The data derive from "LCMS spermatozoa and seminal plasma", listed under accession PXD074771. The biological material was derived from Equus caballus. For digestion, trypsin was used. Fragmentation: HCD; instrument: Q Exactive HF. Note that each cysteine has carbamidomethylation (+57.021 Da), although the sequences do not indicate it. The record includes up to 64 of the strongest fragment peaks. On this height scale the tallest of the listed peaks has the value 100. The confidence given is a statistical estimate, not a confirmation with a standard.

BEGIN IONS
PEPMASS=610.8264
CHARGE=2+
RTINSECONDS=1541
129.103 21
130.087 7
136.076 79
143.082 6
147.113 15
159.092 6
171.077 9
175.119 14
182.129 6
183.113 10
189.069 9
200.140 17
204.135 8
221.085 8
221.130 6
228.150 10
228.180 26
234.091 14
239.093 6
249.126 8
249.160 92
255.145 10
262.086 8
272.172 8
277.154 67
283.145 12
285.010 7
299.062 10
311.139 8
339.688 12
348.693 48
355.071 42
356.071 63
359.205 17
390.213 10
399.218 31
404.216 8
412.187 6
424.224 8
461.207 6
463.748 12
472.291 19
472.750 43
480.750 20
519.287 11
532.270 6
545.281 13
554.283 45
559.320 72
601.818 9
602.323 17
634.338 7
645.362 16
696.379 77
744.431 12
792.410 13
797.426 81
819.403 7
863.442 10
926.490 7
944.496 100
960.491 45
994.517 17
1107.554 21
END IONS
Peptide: IYFTHSLSPR
Confidence: almost certain
Alternative assignments: nothing close
Mods: none
Molecular formula: C57H85N15O15
Calculated monoisotopic mass: 1219.6350 Da
Matched intensity: 65%
Marked peaks: [(175.119, "y1+"), (272.172, "y2+"), (359.205, "y3+"), (472.291, "y4+"), (559.320, "y5+"), (696.379, "y6+"), (348.693, "y6++"), (797.426, "y7+"), (399.218, "y7++"), (944.496, "y8+"), (472.750, "y8++"), (1107.554, "y9+"), (554.283, "y9++"), (277.154, "b2+"), (424.224, "b3+"), (255.145, "y2-NH3+"), (339.688, "y6-H2O++"), (390.213, "y7-H2O++"), (926.490, "y8-H2O+"), (463.748, "y8-H2O++"), (545.281, "y9-H2O++"), (249.160, "a2+"), (601.818, "precursor-H2O++"), (221.130, "int. FT-CO"), (249.126, "int. FT"), (283.145, "int. YF-CO"), (311.139, "int. YF"), (412.187, "int. YFT"), (136.076, "imm Y")]
Probably mixed in: QVSYVIQAEGK, charge 2, m/z 611.33; its peaks: y1+ 147.113, y2+ 204.135, y4+ 404.216, y5+ 532.270, y6+ 645.362, y9+ 994.517